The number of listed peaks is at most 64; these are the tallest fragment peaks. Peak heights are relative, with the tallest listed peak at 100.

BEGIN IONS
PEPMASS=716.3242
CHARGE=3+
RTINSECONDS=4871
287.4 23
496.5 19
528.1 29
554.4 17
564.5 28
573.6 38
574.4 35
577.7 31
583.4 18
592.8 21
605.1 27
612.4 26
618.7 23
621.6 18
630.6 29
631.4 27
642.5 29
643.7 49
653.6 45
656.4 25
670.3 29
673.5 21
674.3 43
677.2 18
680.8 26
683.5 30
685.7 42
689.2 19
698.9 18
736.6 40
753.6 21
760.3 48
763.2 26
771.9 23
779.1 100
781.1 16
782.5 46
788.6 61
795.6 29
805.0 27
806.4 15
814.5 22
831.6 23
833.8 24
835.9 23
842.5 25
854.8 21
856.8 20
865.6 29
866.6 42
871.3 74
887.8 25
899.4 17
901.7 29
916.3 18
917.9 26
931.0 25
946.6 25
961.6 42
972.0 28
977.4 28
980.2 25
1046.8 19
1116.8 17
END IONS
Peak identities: {"573.6": "y_5", "287.4": "y_5^2", "736.6": "y_6", "865.6": "y_7", "605.1": "y_10^2", "653.6": "y_11^2", "630.6": "b_5", "842.5": "b_7", "528.1": "b_9^2", "612.4": "b_5-H2O", "779.1": "b_13-H2O^2"}
Proposed sequence: HDEFTPDPDEVEYPSTLR 0.50
Measured neutral mass: 2145.951 Da

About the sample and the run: organism=Haloferax volcanii. The study maps the protein-protein interaction network of archaeal translation initiation factors and RNA polymerase subunits in Haloferax volcanii. N-terminally His6-tagged baits were overproduced in deletion or wild-type strains, affinity isolated under high salt, and co-isolated proteins identified by LC-MS/MS, with DHFR-overproducing and empty-vector strains as negative controls, in three biological replicates. Sample conditions: material: cytoplasmic extract, nickel affinity eluate; extract: His6-tag co-affinity isolation, tryptic digest. Cleavage enzyme: trypsin. Instrument = LTQ Orbitrap Velos; fragmentation = CID. Fragments were measured at unit resolution, so match them within 0.5 m/z.